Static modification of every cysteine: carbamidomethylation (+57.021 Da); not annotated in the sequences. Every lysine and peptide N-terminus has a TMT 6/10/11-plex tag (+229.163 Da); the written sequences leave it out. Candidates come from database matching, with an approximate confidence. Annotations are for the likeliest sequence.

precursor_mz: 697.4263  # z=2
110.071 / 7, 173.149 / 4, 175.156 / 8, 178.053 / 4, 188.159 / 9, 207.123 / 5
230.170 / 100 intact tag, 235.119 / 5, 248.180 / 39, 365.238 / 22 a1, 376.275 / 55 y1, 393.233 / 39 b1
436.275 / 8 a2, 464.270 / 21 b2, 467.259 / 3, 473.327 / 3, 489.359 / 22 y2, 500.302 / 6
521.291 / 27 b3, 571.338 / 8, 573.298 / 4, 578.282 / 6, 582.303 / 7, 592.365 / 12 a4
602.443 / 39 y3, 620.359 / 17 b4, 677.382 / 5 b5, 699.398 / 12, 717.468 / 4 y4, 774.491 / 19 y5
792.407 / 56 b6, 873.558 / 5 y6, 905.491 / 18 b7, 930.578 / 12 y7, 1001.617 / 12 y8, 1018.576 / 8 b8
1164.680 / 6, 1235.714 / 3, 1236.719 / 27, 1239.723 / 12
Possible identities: {"YAGVGDIIK": 0.99}
Monoisotopic mass: 1392.8382 Da; Precursor error: -0.1 ppm; Intensity explained: 74%; Bond coverage: 8 of 8; Order taken from the database: none

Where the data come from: Protease for the digest: trypsin.